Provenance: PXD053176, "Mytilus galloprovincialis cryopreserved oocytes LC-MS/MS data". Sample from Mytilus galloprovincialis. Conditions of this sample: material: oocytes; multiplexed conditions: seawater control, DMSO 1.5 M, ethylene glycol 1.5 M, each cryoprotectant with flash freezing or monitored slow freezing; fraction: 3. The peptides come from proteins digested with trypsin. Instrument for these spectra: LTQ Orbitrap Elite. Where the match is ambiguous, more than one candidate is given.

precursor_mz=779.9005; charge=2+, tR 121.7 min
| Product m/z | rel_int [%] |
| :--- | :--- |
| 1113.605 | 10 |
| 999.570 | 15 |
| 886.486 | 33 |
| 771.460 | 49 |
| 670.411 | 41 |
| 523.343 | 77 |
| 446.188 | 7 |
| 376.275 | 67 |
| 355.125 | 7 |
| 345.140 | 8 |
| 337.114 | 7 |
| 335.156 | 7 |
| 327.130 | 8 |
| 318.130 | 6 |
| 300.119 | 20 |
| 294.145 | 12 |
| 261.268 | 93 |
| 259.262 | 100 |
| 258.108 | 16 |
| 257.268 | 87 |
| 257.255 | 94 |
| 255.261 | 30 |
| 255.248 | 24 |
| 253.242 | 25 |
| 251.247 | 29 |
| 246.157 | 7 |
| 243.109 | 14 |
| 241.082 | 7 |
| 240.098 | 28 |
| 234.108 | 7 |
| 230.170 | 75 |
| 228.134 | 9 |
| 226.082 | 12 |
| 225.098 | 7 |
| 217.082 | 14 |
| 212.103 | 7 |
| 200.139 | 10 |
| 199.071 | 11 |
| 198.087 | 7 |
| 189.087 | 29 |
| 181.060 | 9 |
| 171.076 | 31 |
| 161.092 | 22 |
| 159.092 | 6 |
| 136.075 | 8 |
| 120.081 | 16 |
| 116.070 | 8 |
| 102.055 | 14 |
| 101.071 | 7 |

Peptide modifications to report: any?
Yes, it carries a TMT 6/10/11-plex tag on K11.

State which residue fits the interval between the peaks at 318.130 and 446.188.
Gap of 128.058 observed, consistent with residue mass 128.059 for glutamine (Q).

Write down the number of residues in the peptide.
11 residues in total.

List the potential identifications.
TSEQNLDTFFK(+229.16)
Match confidence: almost certain, 99%
Competing matches: none

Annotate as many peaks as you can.
376.275 is y1 +K(+229.16) | 523.343 is y2 +F | 670.411 is y3 +F | 771.460 is y4 +T | 886.486 is y5 +D | 999.570 is y6 +L | 1113.605 is y7 +N | 189.087 is b2 +TS | 318.130 is b3 +E | 446.188 is b4 +Q | 171.076 is b2-H2O | 300.119 is b3-H2O | 161.092 is a2 | 327.130 is internal-SEQ-H2O | 345.140 is internal-SEQ | 101.071 is Q immonium | 102.055 is E immonium | 120.081 is F immonium | 230.170 is cleaved tag

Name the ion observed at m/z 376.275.
The peak at m/z 376.275 is the ion y1, which here means the last residue (K), charge 1+.

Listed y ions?
y1, y2, y3, y4, y5, y6 and y7.

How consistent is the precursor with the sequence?
Expected m/z 779.9012; deviation -0.9 ppm.

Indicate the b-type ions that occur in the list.
b2, b3 and b4.